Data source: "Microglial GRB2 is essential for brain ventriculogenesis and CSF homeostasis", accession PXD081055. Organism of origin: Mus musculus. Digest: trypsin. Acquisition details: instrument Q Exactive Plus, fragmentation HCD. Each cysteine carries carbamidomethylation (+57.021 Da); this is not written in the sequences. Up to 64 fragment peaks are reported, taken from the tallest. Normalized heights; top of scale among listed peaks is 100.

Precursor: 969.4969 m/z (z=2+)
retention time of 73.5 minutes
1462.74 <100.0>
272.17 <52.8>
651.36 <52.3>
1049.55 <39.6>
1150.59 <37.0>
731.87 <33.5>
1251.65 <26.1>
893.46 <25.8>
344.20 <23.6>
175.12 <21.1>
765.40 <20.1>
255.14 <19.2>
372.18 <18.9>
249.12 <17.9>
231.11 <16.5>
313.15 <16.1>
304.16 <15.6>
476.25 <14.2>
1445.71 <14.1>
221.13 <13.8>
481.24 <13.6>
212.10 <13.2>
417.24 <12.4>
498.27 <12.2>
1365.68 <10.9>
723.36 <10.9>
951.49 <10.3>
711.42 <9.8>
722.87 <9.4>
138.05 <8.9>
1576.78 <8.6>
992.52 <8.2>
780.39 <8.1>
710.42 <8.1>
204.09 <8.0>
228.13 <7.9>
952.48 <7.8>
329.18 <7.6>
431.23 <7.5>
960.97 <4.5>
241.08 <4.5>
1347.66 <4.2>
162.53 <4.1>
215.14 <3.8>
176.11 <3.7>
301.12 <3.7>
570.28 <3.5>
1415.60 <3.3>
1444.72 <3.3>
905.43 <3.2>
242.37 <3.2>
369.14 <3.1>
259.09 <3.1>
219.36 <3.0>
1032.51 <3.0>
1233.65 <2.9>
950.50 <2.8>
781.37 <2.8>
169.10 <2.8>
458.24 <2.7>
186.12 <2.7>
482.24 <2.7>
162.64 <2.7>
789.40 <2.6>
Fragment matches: {"175.12": "y1", "212.10": "internal NP", "215.14": "internal TL", "221.13": "a2", "228.13": "internal LN", "231.11": "b2-H2O", "249.12": "b2", "304.16": "y2", "313.15": "internal PNT", "329.18": "internal TLN", "344.20": "b3-H2O", "417.24": "y3", "458.24": "b4-H2O", "476.25": "b4", "651.36": "y5", "722.87": "y13-H2O(2+)", "723.36": "y13-NH3(2+)", "731.87": "y13(2+)", "765.40": "y6", "780.39": "y14-NH3(2+)", "893.46": "y7", "960.97": "parent-NH3(2+)", "992.52": "y8", "1032.51": "y9-NH3", "1049.55": "y9", "1150.59": "y10", "1251.65": "y11", "1365.68": "y12", "1444.72": "y13-H2O", "1445.71": "y13-NH3", "1462.74": "y13", "1576.78": "y14"}
Best match: FTLNPNTTGVQNPHIER - very strong
PTMs: none
Chemical formula: C84H132N26O27
Bond coverage: 14 of 16
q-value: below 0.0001
Stretches of unproven order: F1-T2, P13-H14